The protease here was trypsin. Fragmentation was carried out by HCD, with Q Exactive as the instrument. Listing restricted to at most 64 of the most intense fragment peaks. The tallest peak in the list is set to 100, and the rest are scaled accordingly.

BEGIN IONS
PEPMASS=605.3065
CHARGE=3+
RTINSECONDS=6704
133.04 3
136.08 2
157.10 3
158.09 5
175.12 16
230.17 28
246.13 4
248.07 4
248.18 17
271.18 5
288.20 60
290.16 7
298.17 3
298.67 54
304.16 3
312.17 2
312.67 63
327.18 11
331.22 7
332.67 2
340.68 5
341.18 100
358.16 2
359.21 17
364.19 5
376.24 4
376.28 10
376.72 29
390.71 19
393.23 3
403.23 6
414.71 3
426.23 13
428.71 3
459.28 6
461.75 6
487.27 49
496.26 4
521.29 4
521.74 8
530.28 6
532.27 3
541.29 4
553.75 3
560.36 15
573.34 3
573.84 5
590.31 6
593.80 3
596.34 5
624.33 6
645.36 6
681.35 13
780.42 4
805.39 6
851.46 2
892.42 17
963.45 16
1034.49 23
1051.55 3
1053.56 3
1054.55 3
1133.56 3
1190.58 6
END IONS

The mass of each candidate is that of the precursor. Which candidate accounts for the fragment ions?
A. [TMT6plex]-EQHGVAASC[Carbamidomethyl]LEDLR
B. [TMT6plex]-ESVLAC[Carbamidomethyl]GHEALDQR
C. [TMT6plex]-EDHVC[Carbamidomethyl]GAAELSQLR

A, sequence [TMT6plex]-EQHGVAASC[Carbamidomethyl]LEDLR.

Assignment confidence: 99%
Matched peaks:
175.12 → y1
288.20 → y2
403.23 → y3
532.27 → y4
645.36 → y5
805.39 → y6
892.42 → y7
963.45 → y8
1034.49 → y9
1133.56 → y10
1190.58 → y11
359.21 → b1
487.27 → b2
624.33 → b3
312.67 → b3++
681.35 → b4
341.18 → b4++
780.42 → b5
390.71 → b5++
851.46 → b6
426.23 → b6++
461.75 → b7++
158.09 → y1-NH3
271.18 → y2-NH3
304.16 → b3-NH3++
332.67 → b4-NH3++
496.26 → b8-H2O++
331.22 → a1
459.28 → a2
596.34 → a3
157.10 → GV internal
248.07 → SC[Carbamidomethyl] internal
358.16 → LED internal
133.04 → Imm-C(cam)
230.17 → intact tag